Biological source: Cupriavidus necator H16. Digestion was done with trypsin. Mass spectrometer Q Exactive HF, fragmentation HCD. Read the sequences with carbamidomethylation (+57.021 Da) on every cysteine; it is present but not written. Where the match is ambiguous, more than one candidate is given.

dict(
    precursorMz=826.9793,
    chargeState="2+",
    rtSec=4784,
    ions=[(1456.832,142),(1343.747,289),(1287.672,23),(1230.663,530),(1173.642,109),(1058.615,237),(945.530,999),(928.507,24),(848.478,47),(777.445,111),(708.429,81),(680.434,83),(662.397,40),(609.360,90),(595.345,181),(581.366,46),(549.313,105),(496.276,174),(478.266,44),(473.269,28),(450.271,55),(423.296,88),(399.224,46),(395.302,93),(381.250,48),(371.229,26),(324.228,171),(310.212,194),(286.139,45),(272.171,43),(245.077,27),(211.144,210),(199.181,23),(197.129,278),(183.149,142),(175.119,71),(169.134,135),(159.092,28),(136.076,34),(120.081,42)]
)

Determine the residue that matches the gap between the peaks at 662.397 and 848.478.
Taking the difference yields 186.081, in agreement with tryptophan (W), residue mass 186.079.

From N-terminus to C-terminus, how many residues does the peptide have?
A total of 15 residues.

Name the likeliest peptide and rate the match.
VPLLGDIPWIGGLFR - 99%

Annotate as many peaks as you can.
175.119: y1 +R, 549.313: y5, 662.397: y6 +I, 848.478: y7 +W, 945.530: y8 +P, 473.269: y8 2+, 1058.615: y9 +I, 1173.642: y10 +D, 1230.663: y11 +G, 1343.747: y12 +L, 1456.832: y13 +L, 777.445: y14 2+ +P, 197.129: b2 +VP, 310.212: b3 +L, 423.296: b4 +L, 595.345: b6 +GD, 708.429: b7 +I, 928.507: y8-NH3, 169.134: a2, 395.302: a4, 680.434: a7, 183.149: PL-CO internal, 211.144: PL internal, 286.139: LGD internal, 324.228: PLL internal, 381.250: PLLG internal, 399.224: LLGD internal, 496.276: PLLGD internal, 609.360: PLLGDI internal, 120.081: imm. F, 159.092: imm. W